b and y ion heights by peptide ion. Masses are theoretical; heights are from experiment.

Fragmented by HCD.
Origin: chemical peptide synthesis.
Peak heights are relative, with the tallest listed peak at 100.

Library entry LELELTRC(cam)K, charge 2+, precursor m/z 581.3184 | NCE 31
<peaks>
147.113 3 y1
243.134 100 b2
307.143 7 y2
339.192 5 y5 2+
356.218 15 b3
403.713 7 y6 2+
460.255 72 y7 2+
463.245 10 y3
485.261 9 b4
524.776 28 y8 2+
564.292 36 y4
598.345 1 b5
677.376 56 y5
806.419 67 y6
855.493 5 b7
919.503 96 y7
1015.524 3 b8
1048.546 18 y8
</peaks>

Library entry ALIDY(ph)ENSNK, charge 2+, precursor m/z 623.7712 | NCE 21
<peaks>
147.113 1 y1
185.128 28 b2
261.156 2 y2
298.213 14 b3
348.188 2 y3
413.239 4 b4
462.231 3 y4
531.711 100 y8 2+
588.253 8 y9 2+
591.273 4 y5
656.269 3 b5
785.312 1 b6
834.303 10 y6
899.355 1 b7
949.330 51 y7
986.387 1 b8
1062.414 40 y8
</peaks>

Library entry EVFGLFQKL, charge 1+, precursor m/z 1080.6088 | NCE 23
<peaks>
260.197 11 y2
388.255 34 y3
433.208 13 b4
535.324 66 y4
546.292 35 b5
693.361 58 b6
705.429 38 y6
821.419 94 b7
852.498 61 y7
949.514 100 b8
951.566 12 y8
</peaks>

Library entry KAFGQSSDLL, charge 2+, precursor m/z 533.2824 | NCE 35
<peaks>
132.102 52 y1
200.139 4 b2
245.186 15 y2
266.648 2 b5 2+
310.164 2 b6 2+
347.208 10 b3
404.229 2 b4
411.193 2 b8 2+
532.288 13 b5
619.320 6 b6
706.352 5 b7
821.379 100 b8
934.463 19 b9
</peaks>

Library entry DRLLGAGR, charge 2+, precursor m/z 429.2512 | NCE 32
<peaks>
175.119 13 y1
232.140 2 y2
272.135 7 b2
303.178 2 y3
360.199 21 y4
371.738 100 y7 2+
385.219 2 b3
473.283 21 y5
498.303 4 b4
555.325 5 b5
586.367 23 y6
626.362 7 b6
683.383 8 b7
</peaks>

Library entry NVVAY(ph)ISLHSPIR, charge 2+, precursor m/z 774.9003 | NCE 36
<peaks>
175.119 31 y1
214.119 100 b2
288.203 3 y2
313.187 47 b3
384.224 10 b4
385.256 28 y3
405.235 3 y7 2+
461.777 3 y8 2+
472.288 44 y4
583.292 8 y9 2+
609.347 47 y5
618.810 21 y10 2+
627.254 7 b5
668.345 23 y11 2+
722.431 20 y6
809.463 76 y7
922.547 46 y8
1165.577 36 y9
1236.614 87 y10
1335.682 47 y11
</peaks>

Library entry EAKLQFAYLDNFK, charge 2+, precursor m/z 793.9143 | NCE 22
<peaks>
147.113 5 y1
294.181 12 y2
329.182 27 b3
408.224 42 y3
442.266 50 b4
523.251 29 y4
570.325 33 b5
636.335 21 y5
693.874 100 y11 2+
717.393 24 b6
720.862 6 b12 2+
729.393 64 y12 2+
788.430 26 b7
799.398 50 y6
870.436 53 y7
951.493 12 b8
1017.504 77 y8
1064.578 13 b9
1145.563 68 y9
1179.604 26 b10
1258.647 65 y10
1440.716 5 b12
</peaks>

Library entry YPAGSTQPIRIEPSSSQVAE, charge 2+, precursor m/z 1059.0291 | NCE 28
<peaks>
148.060 7 y1
219.098 11 y2
261.123 28 b2
318.166 9 y3
332.160 17 b3
389.182 9 b4
446.225 6 y4
476.214 10 b5
533.257 4 y5
577.262 9 b6
657.346 14 b12 2+
705.320 27 b7
705.872 3 b13 2+
749.388 4 b14 2+
792.904 9 b15 2+
804.373 82 y8
836.420 15 b16 2+
900.450 100 b17 2+
915.457 10 b9
933.416 7 y9
949.984 85 b18 2+
977.497 30 y19 2+
985.503 40 b19 2+
1046.500 3 y10
1071.558 11 b10
1184.642 17 b11
1202.601 16 y11
1313.685 93 b12
1412.738 56 y13
1497.770 6 b14
1540.797 7 y14
1584.802 7 b15
1671.834 6 b16
1728.876 3 y16
1799.892 6 b17
1856.935 7 y18
</peaks>